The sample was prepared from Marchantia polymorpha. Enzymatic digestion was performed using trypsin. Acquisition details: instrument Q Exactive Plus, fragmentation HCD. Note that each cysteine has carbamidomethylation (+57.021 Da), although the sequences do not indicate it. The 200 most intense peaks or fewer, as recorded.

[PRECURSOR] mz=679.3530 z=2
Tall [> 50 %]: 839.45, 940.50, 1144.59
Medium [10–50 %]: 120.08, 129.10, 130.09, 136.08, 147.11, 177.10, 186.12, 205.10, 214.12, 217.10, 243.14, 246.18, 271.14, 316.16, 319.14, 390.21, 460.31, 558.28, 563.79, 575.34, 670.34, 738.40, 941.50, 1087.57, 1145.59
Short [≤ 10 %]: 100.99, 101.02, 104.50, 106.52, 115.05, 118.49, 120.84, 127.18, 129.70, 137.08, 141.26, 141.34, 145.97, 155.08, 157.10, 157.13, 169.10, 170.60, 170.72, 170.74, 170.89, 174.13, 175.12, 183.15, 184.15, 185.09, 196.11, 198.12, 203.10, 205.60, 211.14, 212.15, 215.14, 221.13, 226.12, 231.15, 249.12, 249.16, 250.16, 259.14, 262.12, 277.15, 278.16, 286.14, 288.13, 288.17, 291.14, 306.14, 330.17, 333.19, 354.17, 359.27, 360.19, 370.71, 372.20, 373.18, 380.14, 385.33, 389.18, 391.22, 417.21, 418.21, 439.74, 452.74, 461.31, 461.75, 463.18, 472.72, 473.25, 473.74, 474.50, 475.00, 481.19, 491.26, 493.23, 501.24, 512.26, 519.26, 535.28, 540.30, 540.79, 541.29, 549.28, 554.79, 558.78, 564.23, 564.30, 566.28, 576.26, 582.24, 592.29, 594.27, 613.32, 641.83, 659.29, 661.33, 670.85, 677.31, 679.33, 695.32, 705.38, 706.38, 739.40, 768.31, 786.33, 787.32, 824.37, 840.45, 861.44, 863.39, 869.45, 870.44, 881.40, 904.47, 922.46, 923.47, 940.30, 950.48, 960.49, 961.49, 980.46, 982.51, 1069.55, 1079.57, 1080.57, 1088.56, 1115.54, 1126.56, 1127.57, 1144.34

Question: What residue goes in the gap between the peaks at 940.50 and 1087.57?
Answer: The interval measures 147.07 and matches phenylalanine (F), residue mass 147.07.

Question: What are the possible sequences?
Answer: GGVGFTTYDTIVK, 99%

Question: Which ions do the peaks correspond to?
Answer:
940.50: y8
1144.59: y10
839.45: y7
390.21: a5
738.40: y6
271.14: b4
214.12: b3
1087.57: y9
120.08: immonium F
147.11: y1
1145.59: y10 M+1
941.50: y8 M+1
460.31: y4
246.18: y2
177.10: GF-CO internal
129.10: y1-H2O
243.14: a4
575.34: y5
186.12: a3
563.79: y10-H2O 2+
670.34: parent-H2O 2+
205.10: GF internal
136.08: immonium Y
130.09: y1-NH3
418.21: b5
840.45: y7 M+1
1088.56: y9 M+1
359.27: y3
481.19: TTYD internal
157.10: GV internal
380.14: TYD internal
501.24: b6-H2O
739.40: y6 M+1
196.11: b3-H2O
203.10: TT internal
670.85: parent-H2O 2+ M+1
249.12: FT internal
221.13: FT-CO internal
519.26: b6
564.30: y10-H2O 2+ M+1
306.14: GFT internal
461.75: y8-H2O 2+
535.28: y9-H2O 2+
115.05: b2
1069.55: y9-H2O
461.31: y4 M+1
613.32: y11-H2O 2+
185.09: TT-H2O internal
215.14: TI internal
288.13: GFT-H2O internal
491.26: a6
641.83: y12-H2O 2+
493.23: YDTI internal
391.22: a5 M+1
330.17: DTI internal
137.08: immonium Y M+1